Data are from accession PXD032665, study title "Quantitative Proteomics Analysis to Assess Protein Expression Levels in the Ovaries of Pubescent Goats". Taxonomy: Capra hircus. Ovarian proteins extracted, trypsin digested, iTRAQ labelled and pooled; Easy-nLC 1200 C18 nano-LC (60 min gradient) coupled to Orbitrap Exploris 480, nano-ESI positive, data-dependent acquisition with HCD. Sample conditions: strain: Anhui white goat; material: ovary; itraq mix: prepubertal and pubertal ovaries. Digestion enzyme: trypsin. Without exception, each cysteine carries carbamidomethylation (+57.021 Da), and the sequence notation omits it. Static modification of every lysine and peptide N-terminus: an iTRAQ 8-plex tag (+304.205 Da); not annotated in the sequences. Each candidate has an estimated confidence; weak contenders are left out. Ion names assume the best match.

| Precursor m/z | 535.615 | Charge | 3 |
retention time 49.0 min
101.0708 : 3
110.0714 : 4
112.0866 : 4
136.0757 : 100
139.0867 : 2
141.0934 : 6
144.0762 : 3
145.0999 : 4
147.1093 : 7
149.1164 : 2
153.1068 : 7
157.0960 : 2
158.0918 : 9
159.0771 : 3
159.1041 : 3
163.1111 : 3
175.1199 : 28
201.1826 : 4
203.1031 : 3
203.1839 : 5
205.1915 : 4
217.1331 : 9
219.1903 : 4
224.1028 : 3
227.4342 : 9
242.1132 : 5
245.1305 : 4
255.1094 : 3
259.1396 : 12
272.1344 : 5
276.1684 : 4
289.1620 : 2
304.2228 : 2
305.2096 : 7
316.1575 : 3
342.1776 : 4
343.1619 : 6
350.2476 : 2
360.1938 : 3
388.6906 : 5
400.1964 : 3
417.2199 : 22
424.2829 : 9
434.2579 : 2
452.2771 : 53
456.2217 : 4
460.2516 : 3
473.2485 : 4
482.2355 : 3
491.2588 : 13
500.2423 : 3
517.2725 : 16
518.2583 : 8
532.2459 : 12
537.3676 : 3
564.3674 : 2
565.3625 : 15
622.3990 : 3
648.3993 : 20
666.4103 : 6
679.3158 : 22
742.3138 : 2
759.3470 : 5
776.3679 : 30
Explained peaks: y(1) +R (175.1199), y(2) +N (289.1620), y(3) +Q (417.2199), y(4) +D (532.2459), y(5) +F (679.3158), y(6) +P (776.3679), y(6) 2+ (388.6906), b(1) +F (452.2771), b(2) +I (565.3625), b(3) +T (666.4103), y(1)-NH3 (158.0918), y(2)-NH3 (272.1344), y(3)-NH3 (400.1964), y(6)-NH3 (759.3470), b(3)-H2O (648.3993), a(1) (424.2829), a(2) (537.3676), internal PF-CO (217.1331), internal PF (245.1305), imm Q (101.0708), imm R-NH3 (112.0866), imm Y (136.0757), tag ion (305.2096)
Top candidate: FITYPFDQNR
Probability correct: 99%
Molecular formula: C68[13C]7H109N18[15N]O20; Monoisotopic mass: 1603.8301 Da; Explained intensity: 67%; Neutral mass: 1603.823 Da; Order not fixed by the main ion series: none